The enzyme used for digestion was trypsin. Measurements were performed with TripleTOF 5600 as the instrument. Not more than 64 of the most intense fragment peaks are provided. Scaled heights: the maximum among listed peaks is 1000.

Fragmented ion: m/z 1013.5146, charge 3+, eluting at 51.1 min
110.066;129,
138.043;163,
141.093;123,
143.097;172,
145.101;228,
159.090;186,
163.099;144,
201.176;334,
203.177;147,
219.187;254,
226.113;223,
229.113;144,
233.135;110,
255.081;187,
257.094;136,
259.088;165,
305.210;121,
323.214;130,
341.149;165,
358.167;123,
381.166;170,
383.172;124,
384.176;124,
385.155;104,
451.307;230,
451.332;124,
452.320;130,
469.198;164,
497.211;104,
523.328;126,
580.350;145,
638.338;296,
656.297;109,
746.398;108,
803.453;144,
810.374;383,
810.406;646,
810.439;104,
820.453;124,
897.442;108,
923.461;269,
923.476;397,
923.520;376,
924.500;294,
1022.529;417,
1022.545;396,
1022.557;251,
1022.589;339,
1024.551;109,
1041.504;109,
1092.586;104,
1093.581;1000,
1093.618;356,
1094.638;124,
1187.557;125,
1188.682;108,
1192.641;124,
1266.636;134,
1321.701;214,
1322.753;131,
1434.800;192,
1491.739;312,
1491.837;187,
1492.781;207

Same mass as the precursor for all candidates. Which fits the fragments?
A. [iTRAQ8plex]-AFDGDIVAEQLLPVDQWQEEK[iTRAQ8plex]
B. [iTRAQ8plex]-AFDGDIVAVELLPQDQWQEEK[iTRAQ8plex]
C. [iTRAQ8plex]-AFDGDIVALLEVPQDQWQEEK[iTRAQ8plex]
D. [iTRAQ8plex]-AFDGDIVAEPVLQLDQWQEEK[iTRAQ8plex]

B, sequence [iTRAQ8plex]-AFDGDIVAVELLPQDQWQEEK[iTRAQ8plex].

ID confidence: near certain
Explained peaks: 1093.58 b8; 810.41 b5; 923.48 b6; 1022.55 b7; 1491.74 y9; 638.34 b3; 1321.70 b10; 1434.80 b11; 159.09 Imm-W; 580.35 y2; 1266.64 y7; 523.33 b2; 1192.64 b9; 305.21 intact tag